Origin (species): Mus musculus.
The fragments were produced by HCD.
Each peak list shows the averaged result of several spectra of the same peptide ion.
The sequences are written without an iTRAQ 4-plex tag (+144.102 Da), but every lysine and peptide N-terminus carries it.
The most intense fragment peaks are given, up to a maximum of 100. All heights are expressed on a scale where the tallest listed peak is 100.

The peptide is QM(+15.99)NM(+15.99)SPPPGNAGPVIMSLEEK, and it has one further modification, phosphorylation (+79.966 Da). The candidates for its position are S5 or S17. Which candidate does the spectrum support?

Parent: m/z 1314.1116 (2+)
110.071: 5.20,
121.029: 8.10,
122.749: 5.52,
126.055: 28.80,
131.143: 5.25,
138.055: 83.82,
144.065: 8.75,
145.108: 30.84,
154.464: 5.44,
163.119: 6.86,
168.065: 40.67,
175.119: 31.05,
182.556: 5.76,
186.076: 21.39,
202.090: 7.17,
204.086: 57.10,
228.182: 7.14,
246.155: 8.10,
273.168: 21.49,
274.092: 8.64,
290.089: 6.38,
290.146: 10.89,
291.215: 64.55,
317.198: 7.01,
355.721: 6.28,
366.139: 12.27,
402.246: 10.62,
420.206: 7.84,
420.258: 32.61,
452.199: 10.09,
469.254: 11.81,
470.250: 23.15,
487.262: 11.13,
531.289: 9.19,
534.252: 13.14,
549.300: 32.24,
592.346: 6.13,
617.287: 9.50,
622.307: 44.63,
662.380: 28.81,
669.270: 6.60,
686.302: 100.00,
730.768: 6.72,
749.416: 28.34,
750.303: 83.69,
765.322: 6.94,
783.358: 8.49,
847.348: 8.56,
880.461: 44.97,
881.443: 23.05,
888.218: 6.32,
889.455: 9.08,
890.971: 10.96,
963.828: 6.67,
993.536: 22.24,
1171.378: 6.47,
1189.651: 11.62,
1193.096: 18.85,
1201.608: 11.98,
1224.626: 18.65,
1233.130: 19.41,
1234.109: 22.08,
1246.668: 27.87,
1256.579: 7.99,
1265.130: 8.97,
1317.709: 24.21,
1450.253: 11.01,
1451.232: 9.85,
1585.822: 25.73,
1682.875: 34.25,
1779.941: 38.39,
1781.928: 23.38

y6+ at 880.461, y15+ at 1682.875 and y16+ at 1779.941: consistent with S5, not with S17. The modification is located at S5, i.e. QM(+15.99)NM(+15.99)S(+79.97)PPPGNAGPVIMSLEEK.

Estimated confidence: near certain
Identified fragments: 145.108 -> whole tag | 273.168 -> b1+ | 291.215 -> y1+ | 402.246 -> y2-H2O+ | 420.206 -> b2+ | 420.258 -> y2+ | 470.250 -> b3-CH4SO+ | 531.289 -> y3-H2O+ | 534.252 -> b3+ | 549.300 -> y3+ | 617.287 -> b4-CH4SO+ | 662.380 -> y4+ | 749.416 -> y5+ | 750.303 -> b5-H3PO4+ | 847.348 -> b6-H3PO4+ | 880.461 -> y6+ | 881.443 -> y16-H2O++ | 993.536 -> y7+ | 1189.651 -> y9+ | 1246.668 -> y10+ | 1265.130 -> p-H3PO4++ | 1317.709 -> y11+ | 1585.822 -> y14+ | 1682.875 -> y15+ | 1779.941 -> y16+